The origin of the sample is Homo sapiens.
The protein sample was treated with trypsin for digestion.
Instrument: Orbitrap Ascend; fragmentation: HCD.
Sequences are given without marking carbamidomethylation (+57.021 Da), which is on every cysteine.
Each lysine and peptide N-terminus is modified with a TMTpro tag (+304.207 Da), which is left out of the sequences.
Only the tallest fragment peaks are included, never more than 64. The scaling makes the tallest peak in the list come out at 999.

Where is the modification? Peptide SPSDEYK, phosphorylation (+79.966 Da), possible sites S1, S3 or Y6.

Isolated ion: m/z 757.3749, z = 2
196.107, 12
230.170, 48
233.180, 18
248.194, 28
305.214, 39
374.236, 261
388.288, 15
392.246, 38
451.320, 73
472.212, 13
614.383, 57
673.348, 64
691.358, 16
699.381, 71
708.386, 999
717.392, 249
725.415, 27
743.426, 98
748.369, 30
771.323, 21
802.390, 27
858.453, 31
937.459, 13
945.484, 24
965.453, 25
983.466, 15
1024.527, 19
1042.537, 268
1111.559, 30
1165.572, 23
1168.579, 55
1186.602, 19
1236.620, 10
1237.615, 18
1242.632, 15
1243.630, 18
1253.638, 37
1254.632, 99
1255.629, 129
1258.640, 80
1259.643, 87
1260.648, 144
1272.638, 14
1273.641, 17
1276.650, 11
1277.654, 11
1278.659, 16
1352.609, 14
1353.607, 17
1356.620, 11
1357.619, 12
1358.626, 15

Agreement with b1 at 472.212, y5 at 945.484 and y6 at 1042.537 is found for S1 but not for S3. Supporting ion data: y2 at 614.383, y3 at 743.426 and y6 at 1042.537. Fit: S1, not Y6. The modified site is S1, giving S[Phospho]PSDEYK.

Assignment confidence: 0.99
Annotation: 451.320 = y1, 614.383 = y2, 743.426 = y3, 858.453 = y4, 945.484 = y5, 1042.537 = y6, 472.212 = b1, 771.323 = b4, 725.415 = y3-H2O, 1024.527 = y6-H2O, 673.348 = b4-H3PO4, 802.390 = b5-H3PO4, 965.453 = b6-H3PO4, 708.386 = precursor-H3PO4^2+, 748.369 = precursor-H2O^2+, 305.214 = tag ion